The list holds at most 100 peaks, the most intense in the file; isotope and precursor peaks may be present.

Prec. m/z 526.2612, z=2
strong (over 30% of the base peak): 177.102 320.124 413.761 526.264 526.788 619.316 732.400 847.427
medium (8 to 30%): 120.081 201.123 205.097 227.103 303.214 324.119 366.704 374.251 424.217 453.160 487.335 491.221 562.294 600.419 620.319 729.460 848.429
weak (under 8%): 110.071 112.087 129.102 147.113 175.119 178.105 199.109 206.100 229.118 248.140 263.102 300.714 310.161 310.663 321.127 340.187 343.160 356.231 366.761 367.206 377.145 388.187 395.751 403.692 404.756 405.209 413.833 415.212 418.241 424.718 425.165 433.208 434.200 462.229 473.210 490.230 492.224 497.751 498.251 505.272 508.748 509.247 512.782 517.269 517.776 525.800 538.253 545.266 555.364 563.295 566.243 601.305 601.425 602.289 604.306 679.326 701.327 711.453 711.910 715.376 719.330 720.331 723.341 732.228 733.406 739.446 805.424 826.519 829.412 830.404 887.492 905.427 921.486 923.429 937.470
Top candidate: GFDLGGSDRK (99%)
Modified residues: none | Monoisotopic mass: 1050.5094 Da | Precursor mass error: -1.5 ppm | Share of listed intensity explained: 60% | Bond coverage: 9 of 9 | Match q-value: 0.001 | Measured neutral mass: 1050.508 Da | Specificity: one end was not made by the enzyme | Residues the ladder does not order: none
Fragment matches:
147.113 y1
303.214 y2
418.241 y3
505.272 y4
562.294 y5
619.316 y6
310.161 y6(2+)
732.400 y7
366.704 y7(2+)
847.427 y8
424.217 y8(2+)
497.751 y9(2+)
205.097 b2
320.124 b3
433.208 b4
490.230 b5
129.102 y1-H2O
545.266 y5-NH3
601.305 y6-H2O
602.289 y6-NH3
715.376 y7-NH3
829.412 y8-H2O
830.404 y8-NH3
415.212 y8-H2O(2+)
177.102 a2
526.264 p(2+)
201.123 DL-CO internal
229.118 DL internal
263.102 FD internal
343.160 DLGG internal
112.087 imm. R-NH3
120.081 imm. F
178.105 a2 isotope
206.100 b2 isotope
310.663 y6(2+) isotope
321.127 b3 isotope
367.206 y7(2+) isotope
424.718 y8(2+) isotope
498.251 y9(2+) isotope
563.295 y5 isotope
620.319 y6 isotope
733.406 y7 isotope
848.429 y8 isotope

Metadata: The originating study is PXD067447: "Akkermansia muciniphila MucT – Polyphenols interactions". The specimen is from Akkermansia muciniphila ATCC BAA-835. Recorded for this sample: strain: MucT (ATCC BAA-835); material: cells; medium: basal medium; treatment: vehicle control; time: 12 h. The proteins had been digested by trypsin. Note that the data were acquired on Orbitrap Exploris 480 with HCD fragmentation.